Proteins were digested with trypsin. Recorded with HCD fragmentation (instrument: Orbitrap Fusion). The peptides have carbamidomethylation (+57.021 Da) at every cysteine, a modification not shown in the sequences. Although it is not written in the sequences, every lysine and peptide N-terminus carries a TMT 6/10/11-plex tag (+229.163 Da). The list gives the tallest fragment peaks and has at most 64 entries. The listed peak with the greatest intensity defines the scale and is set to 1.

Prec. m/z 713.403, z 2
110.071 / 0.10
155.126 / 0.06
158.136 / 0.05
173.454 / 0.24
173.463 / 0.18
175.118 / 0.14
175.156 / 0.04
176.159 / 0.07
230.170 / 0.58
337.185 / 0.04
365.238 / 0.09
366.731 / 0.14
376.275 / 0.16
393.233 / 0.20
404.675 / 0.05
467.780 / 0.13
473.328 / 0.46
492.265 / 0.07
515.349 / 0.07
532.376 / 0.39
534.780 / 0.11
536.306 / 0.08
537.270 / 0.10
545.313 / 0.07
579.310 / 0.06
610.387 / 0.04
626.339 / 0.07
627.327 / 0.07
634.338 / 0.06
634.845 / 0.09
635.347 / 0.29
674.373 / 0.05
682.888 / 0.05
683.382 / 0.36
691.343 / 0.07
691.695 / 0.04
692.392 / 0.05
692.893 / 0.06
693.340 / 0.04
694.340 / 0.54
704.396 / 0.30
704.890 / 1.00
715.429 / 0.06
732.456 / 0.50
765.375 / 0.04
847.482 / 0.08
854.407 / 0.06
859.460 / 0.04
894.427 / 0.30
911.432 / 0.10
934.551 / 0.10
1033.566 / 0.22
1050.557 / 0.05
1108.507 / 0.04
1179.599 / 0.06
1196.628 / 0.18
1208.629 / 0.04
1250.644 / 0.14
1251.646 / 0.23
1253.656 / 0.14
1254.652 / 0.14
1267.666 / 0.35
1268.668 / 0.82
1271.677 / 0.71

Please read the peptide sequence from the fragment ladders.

Precursor at m/z 713.403 and 2+, hence neutral mass 1424.791 Da.

Take water plus a proton (19.018) as the start and read the y series from the C-terminus:
y1 175.118: +156.100 = R
y2 532.376: +357.258 = K(+229.16)
y4 732.456: +200.080 = possibly A + E
y5 847.482: +115.026 = D
y6 1033.566: +186.084 = W
Gap between the last y ion and the whole peptide (MH+): 392.23 = Y with the terminal +229.16

The b series goes from the N-terminus, and its starting value is a proton (1.007):
b1 393.233: +392.226 = Y with the terminal +229.16
b2 579.310: +186.077 = W
b3 694.340: +115.030 = D
b4 765.375: +71.035 = A
b5 894.427: +129.052 = E
Subtract the last b ion from the whole peptide (MH+, less water): 513.36 = possibly K(+229.16) + R

Calculated mass 1424.782 Da; matched peptide YWDAEKR.

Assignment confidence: highly likely
Peak identities:
m/z 175.118: y1
m/z 532.376: y2
m/z 732.456: y4
m/z 366.731: y4 2+
m/z 847.482: y5
m/z 1033.566: y6
m/z 393.233: b1
m/z 579.310: b2
m/z 694.340: b3
m/z 765.375: b4
m/z 894.427: b5
m/z 626.339: b6 2+
m/z 515.349: y2-NH3
m/z 715.429: y4-NH3
m/z 365.238: a1
m/z 704.396: prec-H2O 2+
m/z 704.890: prec-NH3 2+
m/z 230.170: whole tag
Likely co-fragmented peptide: CFPGYGM(ox)NVQQHPK/3 at m/z 713.03, with y1 376.275, y2 473.328, b2 537.270, y3 610.387, b4 691.343, b5 854.407, b6 911.432